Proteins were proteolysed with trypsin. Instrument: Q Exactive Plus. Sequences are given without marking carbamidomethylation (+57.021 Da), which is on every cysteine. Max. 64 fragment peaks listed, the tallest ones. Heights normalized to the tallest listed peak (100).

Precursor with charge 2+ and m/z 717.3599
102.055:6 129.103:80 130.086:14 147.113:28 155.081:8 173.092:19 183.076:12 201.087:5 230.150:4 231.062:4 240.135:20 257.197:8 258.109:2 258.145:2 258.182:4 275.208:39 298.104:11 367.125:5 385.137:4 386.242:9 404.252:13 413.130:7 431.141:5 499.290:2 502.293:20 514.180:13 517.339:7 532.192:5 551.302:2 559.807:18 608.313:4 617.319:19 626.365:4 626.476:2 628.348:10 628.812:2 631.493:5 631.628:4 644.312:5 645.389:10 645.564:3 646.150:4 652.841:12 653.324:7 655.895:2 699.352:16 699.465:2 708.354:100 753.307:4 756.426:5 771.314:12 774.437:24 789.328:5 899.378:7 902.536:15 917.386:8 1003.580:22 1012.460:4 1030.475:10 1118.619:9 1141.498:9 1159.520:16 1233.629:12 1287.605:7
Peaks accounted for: 147.113 (y1), 275.208 (y2), 404.252 (y3), 517.339 (y4), 645.389 (y5), 774.437 (y6), 902.536 (y7), 1003.580 (y8), 502.293 (y8(2+)), 1118.619 (y9), 559.807 (y9(2+)), 1233.629 (y10), 617.319 (y10(2+)), 652.841 (y11(2+)), 201.087 (b2), 431.141 (b4), 532.192 (b5), 789.328 (b7), 917.386 (b8), 1030.475 (b9), 1159.520 (b10), 1287.605 (b11), 644.312 (b11(2+)), 129.103 (y1-H2O), 130.086 (y1-NH3), 257.197 (y2-H2O), 258.182 (y2-NH3), 386.242 (y3-H2O), 756.426 (y6-H2O), 551.302 (y9-NH3(2+)), 608.313 (y10-H2O(2+)), 183.076 (b2-H2O), 298.104 (b3-H2O), 413.130 (b4-H2O), 514.180 (b5-H2O), 771.314 (b7-H2O), 899.378 (b8-H2O), 1012.460 (b9-H2O), 1141.498 (b10-H2O), 102.055 (a1), 173.092 (a2), 708.354 (p-H2O(2+)), 230.150 (internal TK), 231.062 (internal DD), 240.135 (internal KE-H2O), 258.109 (internal EQ), 258.145 (internal KE), 499.290 (internal KEQI)
First choice: EADDTKEQIEKK
Assignment confidence: 99%
Chemical formula: C59H100N16O25 | Error: +0.5 ppm | Backbone bonds with an ion: 11 of 11 | Stretches of unproven order: none